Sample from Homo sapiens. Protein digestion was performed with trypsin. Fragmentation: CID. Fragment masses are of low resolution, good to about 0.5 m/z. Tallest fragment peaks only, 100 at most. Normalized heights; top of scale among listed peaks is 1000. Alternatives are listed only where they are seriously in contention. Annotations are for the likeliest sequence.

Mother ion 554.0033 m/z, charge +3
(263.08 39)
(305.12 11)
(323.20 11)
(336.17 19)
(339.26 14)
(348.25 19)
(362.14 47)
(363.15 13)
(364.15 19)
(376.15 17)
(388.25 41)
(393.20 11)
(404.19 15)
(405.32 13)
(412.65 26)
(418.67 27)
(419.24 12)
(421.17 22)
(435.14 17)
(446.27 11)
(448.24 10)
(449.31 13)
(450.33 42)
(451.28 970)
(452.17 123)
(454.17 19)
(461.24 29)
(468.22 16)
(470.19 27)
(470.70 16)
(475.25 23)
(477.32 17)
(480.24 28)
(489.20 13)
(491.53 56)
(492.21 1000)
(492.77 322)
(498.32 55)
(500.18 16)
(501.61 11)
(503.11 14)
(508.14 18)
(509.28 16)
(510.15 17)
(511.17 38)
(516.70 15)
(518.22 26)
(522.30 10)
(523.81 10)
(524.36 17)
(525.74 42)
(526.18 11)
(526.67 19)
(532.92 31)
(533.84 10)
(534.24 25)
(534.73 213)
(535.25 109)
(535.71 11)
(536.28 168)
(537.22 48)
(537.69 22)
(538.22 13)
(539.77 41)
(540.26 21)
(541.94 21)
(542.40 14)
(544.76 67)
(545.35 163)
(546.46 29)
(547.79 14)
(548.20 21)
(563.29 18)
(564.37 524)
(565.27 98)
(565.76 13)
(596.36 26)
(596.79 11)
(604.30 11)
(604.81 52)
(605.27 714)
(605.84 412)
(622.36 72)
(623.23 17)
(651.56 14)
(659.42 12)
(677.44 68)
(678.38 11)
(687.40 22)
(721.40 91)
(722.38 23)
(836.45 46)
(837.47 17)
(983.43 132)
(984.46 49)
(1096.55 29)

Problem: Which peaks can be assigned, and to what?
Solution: 451.28 (y1 +K[TMTpro]), 564.37 (y2 +L), 677.44 (y3 +L), 412.65 (y4^2 +M[Oxidation]), 470.19 (y5^2 +D), 475.25 (b2 +[TMTpro]-VA), 622.36 (b3 +F), 721.40 (b4 +V), 836.45 (b5 +D), 418.67 (b5^2), 983.43 (b6 +M[Oxidation]), 492.21 (b6^2), 1096.55 (b7 +L), 605.27 (b8^2 +L), 539.77 (b7-18^2), 596.36 (b8-18^2), 452.17 (y1 13C), 565.27 (y2 13C), 623.23 (b3 13C), 678.38 (y3 13C), 722.38 (b4 13C), 837.47 (b5 13C), 984.46 (b6 13C)

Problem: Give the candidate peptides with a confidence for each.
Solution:
1. [TMTpro]-VAFVDM[Oxidation]LLK[TMTpro] 0.99

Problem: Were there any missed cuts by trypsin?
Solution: None present.

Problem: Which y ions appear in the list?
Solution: y1, y2, y3, y4 and y5.

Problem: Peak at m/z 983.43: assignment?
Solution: m/z 983.43, ion b6, the first 6 residues (VAFVDM), charge 1+.

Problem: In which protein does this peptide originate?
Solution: Condensin-2 complex subunit G2 (NCAPG2, Q86XI2), residues 477 to 485.